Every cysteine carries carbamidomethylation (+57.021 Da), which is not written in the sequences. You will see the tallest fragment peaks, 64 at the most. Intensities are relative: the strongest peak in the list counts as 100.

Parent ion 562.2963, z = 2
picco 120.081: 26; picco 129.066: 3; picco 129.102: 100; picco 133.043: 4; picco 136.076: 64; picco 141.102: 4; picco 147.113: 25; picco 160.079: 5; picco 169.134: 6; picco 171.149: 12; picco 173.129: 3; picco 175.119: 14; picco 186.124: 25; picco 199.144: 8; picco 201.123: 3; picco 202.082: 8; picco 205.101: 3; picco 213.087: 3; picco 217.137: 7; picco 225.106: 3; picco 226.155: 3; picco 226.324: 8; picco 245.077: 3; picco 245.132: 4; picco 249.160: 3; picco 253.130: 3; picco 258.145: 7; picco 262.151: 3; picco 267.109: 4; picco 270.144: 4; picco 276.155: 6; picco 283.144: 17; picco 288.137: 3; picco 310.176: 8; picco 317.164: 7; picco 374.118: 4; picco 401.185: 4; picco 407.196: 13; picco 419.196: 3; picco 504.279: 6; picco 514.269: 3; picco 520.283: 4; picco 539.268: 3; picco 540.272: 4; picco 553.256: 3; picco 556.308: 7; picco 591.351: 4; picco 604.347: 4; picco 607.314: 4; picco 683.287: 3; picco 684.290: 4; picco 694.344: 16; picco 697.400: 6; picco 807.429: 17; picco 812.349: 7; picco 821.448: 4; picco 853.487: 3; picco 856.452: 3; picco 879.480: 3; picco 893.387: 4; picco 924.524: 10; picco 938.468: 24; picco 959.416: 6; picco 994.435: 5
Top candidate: GKMLSSIMEK
How sure: 99%
Molecular formula: C47H86N12O15S2 | Order not shown by the fragments: G1-K2
Fragment ions:
y1-H2O: 129.102
y1: 147.113
b2: 186.124
y2-H2O: 258.145
y2: 276.155
b3: 317.164
y3: 407.196
int. MLSS: 419.196
y4: 520.283
y5: 607.314
y6: 694.344
y7: 807.429
y8: 938.468

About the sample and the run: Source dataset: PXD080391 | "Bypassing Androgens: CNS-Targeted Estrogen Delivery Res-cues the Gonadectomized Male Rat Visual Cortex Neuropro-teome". Sample species: Rattus norvegicus. Experimental condition: strain: Brown Norway; material: visual cortex; treatment: orchiectomy. Digestion protease: trypsin. The instrument used was Orbitrap Exploris 480.